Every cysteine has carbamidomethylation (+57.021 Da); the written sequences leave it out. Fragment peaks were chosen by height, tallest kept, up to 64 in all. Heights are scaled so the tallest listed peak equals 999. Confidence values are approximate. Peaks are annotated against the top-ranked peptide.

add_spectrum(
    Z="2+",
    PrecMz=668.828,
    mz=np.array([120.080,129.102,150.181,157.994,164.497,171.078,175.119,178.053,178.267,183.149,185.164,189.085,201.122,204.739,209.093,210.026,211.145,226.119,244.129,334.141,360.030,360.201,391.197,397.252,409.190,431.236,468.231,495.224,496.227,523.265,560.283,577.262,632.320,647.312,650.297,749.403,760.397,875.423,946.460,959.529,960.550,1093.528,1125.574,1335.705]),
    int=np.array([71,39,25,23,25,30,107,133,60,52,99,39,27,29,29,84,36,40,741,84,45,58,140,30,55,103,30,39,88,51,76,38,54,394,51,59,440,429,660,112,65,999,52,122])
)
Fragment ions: 120.080 F immonium, 175.119 y1, 201.122 int LS, 226.119 b2-H2O, 244.129 b2, 334.141 int FAD, 360.201 y3, 391.197 b3, 431.236 y4, 560.283 y5, 577.262 b5, 647.312 y6, 760.397 y7, 875.423 y8, 946.460 y9, 1093.528 y10
Possible identities:
  SK(fo)FADLSEAANR, 0.90
Modified residues: formylation on K2
Intensity explained: 74%
Bond coverage: 9 of 11
From protein: Vimentin (VIM, P08670)
Position in protein: 293-304
Taxon: Homo sapiens
Residues the ladder does not order: S1-K2, A10-N11

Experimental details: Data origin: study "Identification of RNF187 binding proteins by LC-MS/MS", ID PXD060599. Taxonomy: Homo sapiens. The sample: strain: human spermatogonial stem cell line; material: cell lysate immunoprecipitate; treatment: Flag-RNF187 bait (anti-Flag IP); genotype: overexpression of Flag-RNF187; medium: DMEM/F-12 with 10% FBS; extract: anti-Flag immunoprecipitation, in-gel tryptic digest. Enzyme: trypsin. Spectra from Orbitrap Fusion Lumos. Fragment m/z values are singly charged equivalents where a charge could be assigned, and as recorded otherwise.